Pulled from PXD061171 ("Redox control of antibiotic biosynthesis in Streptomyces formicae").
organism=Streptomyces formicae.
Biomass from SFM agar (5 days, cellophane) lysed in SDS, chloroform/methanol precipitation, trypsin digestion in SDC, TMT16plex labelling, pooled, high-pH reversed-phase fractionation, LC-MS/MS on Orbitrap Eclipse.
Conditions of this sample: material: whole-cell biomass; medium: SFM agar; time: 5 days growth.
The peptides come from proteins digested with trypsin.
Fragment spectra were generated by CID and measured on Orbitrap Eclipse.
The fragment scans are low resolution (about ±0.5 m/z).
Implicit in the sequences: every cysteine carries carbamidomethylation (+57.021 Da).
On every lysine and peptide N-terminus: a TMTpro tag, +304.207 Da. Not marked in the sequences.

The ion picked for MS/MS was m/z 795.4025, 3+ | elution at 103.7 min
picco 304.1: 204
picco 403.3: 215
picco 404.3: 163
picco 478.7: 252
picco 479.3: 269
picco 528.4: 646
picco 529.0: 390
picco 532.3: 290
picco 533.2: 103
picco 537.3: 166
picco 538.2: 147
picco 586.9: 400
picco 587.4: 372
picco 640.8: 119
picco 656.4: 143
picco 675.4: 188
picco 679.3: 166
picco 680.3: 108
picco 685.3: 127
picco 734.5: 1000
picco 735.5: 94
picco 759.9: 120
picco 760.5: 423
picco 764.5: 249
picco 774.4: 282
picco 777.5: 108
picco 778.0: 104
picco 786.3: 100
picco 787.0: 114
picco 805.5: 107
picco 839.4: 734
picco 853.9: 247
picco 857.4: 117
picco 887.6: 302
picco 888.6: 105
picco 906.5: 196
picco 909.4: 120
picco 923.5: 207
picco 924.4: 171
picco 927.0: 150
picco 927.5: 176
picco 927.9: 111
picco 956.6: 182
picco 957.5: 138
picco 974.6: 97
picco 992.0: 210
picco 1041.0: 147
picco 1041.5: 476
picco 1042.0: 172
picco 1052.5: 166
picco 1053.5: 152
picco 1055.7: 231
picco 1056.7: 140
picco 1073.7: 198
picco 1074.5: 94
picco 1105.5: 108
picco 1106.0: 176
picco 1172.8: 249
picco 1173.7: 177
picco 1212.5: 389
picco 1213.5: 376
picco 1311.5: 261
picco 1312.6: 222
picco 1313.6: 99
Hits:
1) VAEAVLSVVCEDEFEVER (99%)
Formula: C97[13C]7H167N23[15N]2O36S
Monoisotopic mass: 2383.1902 Da
Mass error: -1.9 ppm
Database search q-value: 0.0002
Precursor neutral mass: 2383.186 Da
Annotated peaks:
| m/z | ion |
|---|---|
| 304.1 | y2 |
| 403.3 | y3 |
| 532.3 | y4 |
| 679.3 | y5 |
| 923.5 | y7 |
| 1052.5 | y8 |
| 1212.5 | y9 |
| 1311.5 | y10 |
| 656.4 | y10 2+ |
| 675.4 | b4 |
| 774.4 | b5 |
| 887.6 | b6 |
| 974.6 | b7 |
| 1073.7 | b8 |
| 1172.8 | b9 |
| 586.9 | b9 2+ |
| 927.5 | b14 2+ |
| 1041.5 | b16 2+ |
| 1106.0 | b17 2+ |
| 956.6 | b7-H2O |
| 1055.7 | b8-H2O |
| 533.2 | y4 isotope |
| 888.6 | b6 isotope |
| 957.5 | b7-H2O isotope |
| 1056.7 | b8-H2O isotope |
| 1074.5 | b8 isotope |
| 1173.7 | b9 isotope |
| 1312.6 | y10 isotope |